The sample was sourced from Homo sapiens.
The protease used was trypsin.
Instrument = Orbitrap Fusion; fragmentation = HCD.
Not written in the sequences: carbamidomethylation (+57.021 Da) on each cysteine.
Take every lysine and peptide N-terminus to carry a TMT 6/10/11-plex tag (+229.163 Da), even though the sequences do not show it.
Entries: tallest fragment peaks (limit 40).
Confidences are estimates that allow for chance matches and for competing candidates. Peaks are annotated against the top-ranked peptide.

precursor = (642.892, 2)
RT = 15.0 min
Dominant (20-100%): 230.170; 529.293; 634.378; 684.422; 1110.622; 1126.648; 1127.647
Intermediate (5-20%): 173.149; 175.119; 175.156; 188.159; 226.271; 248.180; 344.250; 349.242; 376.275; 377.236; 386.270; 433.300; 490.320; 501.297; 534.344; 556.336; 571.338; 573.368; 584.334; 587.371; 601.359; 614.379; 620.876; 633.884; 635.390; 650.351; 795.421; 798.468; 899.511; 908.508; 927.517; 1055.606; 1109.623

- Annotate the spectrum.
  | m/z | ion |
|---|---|
| 376.275 | y1 +K |
| 433.300 | y2 +G |
| 490.320 | y3 +G |
| 587.371 | y4 +P |
| 684.422 | y5 +P |
| 798.468 | y6 +N |
| 899.511 | y7 +T |
| 386.270 | b1 +R |
| 601.359 | b3 +TN |
| 584.334 | b3-NH3 |
| 573.368 | a3 |
| 633.884 | precursor-H2O^2 |
| 634.378 | precursor-NH3^2 |
| 230.170 | whole tag |

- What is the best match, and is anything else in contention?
  RTNPPGGK
Posterior probability: 99%

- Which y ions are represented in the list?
  y1, y2, y3, y4, y5, y6 and y7.

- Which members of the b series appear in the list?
  b1 and b3.